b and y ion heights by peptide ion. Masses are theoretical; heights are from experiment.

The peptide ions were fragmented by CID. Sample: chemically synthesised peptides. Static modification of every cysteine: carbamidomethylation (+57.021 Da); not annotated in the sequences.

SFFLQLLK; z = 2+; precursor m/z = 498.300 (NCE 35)
147.113	26	y1
235.108	280	b2
251.173	1	y4++
260.197	50	y2
373.281	54	y3
381.250	75	y6++
382.176	153	b3
454.784	16	y7++
501.340	41	y4
614.424	222	y5
623.319	23	b5
736.403	51	b6
761.492	999	y6
849.487	143	b7
908.560	3	y7

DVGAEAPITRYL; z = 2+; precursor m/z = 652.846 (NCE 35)
215.103	31	b2
272.124	64	b3
295.165	68	y2
343.161	97	b4
381.729	7	y6++
417.248	6	y7++
451.266	129	y3
472.204	210	b5
481.769	15	y8++
505.767	238	b10++
517.287	17	y9++
543.241	595	b6
545.798	203	y10++
552.314	167	y4
587.299	539	b11++
595.332	11	y11++
640.294	14	b7
665.398	16	y5
753.378	125	b8
762.451	999	y6
833.488	410	y7
854.425	78	b9
962.531	242	y8
1010.527	180	b10
1033.568	27	y9
1090.589	98	y10
1173.590	11	b11

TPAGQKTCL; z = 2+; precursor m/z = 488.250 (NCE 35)
199.108	154	b2
261.141	1	y4++
270.145	147	b3
292.133	100	y2
292.164	100	b6++
325.171	22	y5++
327.166	37	b4
342.687	7	b7++
353.681	28	y6++
389.200	71	y7++
393.180	67	y3
422.703	293	b8++
437.726	999	y8++
455.225	78	b5
521.275	130	y4
583.320	82	b6
649.334	97	y5
684.367	76	b7
706.355	366	y6
777.392	389	y7
844.398	45	b8
874.445	20	y8

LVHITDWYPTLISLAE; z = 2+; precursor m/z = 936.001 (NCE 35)
332.182	28	y3
350.219	34	b3
419.214	102	y4
463.303	26	b4
532.298	89	y5
563.290	43	b9++
564.350	54	b5
645.382	57	y6
670.356	81	b11++
679.377	87	b6
726.898	114	b12++
746.429	66	y7
770.414	999	b13++
826.956	239	b14++
843.482	486	y8
862.475	548	b15++
865.457	175	b7
879.459	806	y15++
1006.546	117	y9
1028.520	506	b8
1125.573	10	b9
1192.625	42	y10
1226.620	31	b10
1339.704	135	b11
1452.789	306	b12
1521.784	37	y13
1539.821	62	b13
1652.905	7	b14
1723.942	8	b15

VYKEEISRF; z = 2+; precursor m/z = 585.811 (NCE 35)
166.086	2	y1
263.139	53	b2
322.187	32	y2
325.163	2	b5++
326.177	2	y5++
381.705	21	b6++
390.698	3	y6++
391.234	41	b3
409.219	156	y3
425.221	2	b7++
454.745	999	y7++
503.272	498	b8++
520.277	168	b4
522.303	198	y4
536.277	406	y8++
649.319	60	b5
651.346	374	y5
762.403	99	b6
780.389	774	y6
849.435	14	b7
908.484	294	y7
1005.536	6	b8
1071.547	16	y8

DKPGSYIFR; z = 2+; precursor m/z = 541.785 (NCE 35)
175.119	4	y1
244.129	74	b2
322.187	5	y2
324.653	1	b6++
341.182	2	b3
343.187	1	y5++
381.195	14	b7++
398.203	1	b4
420.224	202	y7++
435.271	9	y3
484.272	280	y8++
598.335	14	y4
648.299	2	b6
685.367	13	y5
742.388	40	y6
761.383	5	b7
839.441	999	y7
908.451	8	b8

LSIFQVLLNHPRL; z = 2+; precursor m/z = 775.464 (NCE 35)
288.203	57	y2
314.207	34	b3
375.224	64	y6++
385.256	999	y3
461.276	36	b4
481.301	51	y8++
522.315	768	y4
545.330	121	y9++
583.340	39	b10++
589.334	59	b5
618.864	516	y10++
636.358	840	y5
675.406	287	y11++
688.403	294	b6
709.917	631	b12++
718.922	691	y12++
749.442	882	y6
801.487	130	b7
862.526	891	y7
914.571	104	b8
961.594	554	y8
1028.614	135	b9
1089.653	447	y9
1165.673	894	b10
1236.721	142	y10
1262.726	33	b11
1349.805	20	y11

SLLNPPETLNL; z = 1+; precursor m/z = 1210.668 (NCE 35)
428.250	1	b4
460.277	2	y4
525.303	6	b5
589.319	6	y5
622.356	2	b6
686.372	33	y6
751.398	20	b7
783.425	999	y7
852.446	68	b8
897.468	171	y8
965.530	173	b9
1010.552	64	y9
1079.573	98	b10